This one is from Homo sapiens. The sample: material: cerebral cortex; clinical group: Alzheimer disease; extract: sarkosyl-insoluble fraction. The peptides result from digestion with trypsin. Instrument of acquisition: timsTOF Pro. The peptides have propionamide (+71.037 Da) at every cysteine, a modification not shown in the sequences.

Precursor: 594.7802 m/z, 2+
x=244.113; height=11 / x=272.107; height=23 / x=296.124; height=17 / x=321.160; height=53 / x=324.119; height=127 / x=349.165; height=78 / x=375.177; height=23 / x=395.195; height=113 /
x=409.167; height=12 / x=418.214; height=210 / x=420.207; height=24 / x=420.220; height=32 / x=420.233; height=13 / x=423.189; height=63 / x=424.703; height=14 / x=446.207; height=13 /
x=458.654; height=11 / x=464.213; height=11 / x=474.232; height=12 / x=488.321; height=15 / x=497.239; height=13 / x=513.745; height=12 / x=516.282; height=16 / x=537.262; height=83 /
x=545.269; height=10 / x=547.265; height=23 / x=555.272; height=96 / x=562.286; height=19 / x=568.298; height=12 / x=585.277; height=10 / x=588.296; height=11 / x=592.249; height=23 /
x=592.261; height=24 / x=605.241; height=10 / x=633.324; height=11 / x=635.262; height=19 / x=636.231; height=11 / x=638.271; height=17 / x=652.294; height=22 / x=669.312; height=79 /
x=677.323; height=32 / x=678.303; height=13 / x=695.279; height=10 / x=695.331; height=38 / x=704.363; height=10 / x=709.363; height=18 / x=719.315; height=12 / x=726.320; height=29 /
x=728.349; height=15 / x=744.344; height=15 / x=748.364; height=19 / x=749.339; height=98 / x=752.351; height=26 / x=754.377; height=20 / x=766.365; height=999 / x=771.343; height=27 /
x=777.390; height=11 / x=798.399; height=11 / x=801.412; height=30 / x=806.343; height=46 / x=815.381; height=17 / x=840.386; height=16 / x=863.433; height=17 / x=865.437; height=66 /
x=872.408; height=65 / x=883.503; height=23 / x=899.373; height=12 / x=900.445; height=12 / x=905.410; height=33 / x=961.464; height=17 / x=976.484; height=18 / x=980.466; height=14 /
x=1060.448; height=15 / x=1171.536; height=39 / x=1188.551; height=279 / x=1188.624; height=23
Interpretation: [Gln->pyro-Glu]-QPDVPNHPCK
Estimated confidence: almost certain
Competing matches: none
Elemental formula: C51H77N15O16S | Precursor mass error: +5.5 ppm | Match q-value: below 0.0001 | Source protein: Prolow-density lipoprotein receptor-related protein 1 (LRP1, Q07954) | Residues: 3286-3295 | Species: Homo sapiens | Precursor neutral mass: 1187.546 Da | Residues the ladder does not order: Q1-P2, C9-K10
Peaks accounted for:
| m/z | ion |
|---|---|
| 321.160 | y2 |
| 418.214 | y3 |
| 555.272 | y4 |
| 669.312 | y5 |
| 766.365 | y6 |
| 865.437 | y7 |
| 980.466 | y8 |
| 324.119 | b3 |
| 423.189 | b4 |
| 771.343 | b7 |
| 537.262 | y4-H2O |
| 652.294 | y5-NH3 |
| 749.339 | y6-NH3 |
| 375.177 | y6-NH3^2+ |
| 424.703 | y7-NH3^2+ |
| 296.124 | a3 |
| 395.195 | a4 |
| 1188.551 | prec |
| 244.113 | internal-PC-CO |
| 272.107 | internal-PC |
| 349.165 | internal-PNH |
| 409.167 | internal-HPC |